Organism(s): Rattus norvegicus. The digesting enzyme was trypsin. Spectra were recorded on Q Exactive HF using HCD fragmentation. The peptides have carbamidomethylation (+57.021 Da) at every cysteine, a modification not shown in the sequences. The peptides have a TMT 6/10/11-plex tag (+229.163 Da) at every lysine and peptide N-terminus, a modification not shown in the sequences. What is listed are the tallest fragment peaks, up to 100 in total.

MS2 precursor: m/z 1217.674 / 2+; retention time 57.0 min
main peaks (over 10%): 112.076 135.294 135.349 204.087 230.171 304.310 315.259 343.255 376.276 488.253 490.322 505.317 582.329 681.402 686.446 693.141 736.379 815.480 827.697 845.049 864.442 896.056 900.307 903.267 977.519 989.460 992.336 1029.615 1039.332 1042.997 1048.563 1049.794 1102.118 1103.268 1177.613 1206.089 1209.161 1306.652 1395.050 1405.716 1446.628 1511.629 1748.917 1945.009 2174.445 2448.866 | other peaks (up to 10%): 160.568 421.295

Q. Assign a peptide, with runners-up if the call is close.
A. IFPVETLVEEAIQCAEK - secure

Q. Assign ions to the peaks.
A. 376.276 y1; 505.317 y2; 736.379 y4; 864.442 y5; 977.519 y6; 1048.563 y7; 1177.613 y8; 1306.652 y9; 1405.716 y10; 1748.917 y13; 1945.009 y15; 343.255 b1; 490.322 b2; 686.446 b4; 815.480 b5; 1029.615 b7; 315.259 a1; 1209.161 parent-NH3(2+); 230.171 whole tag

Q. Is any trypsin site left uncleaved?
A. It has none.

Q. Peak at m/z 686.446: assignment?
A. m/z 686.446 is due to b4, that is, the first 4 residues (IFPV), charge 1+.

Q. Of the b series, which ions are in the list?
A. b1, b2, b4, b5 and b7.

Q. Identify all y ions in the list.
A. y1, y2, y4, y5, y6, y7, y8, y9, y10, y13 and y15.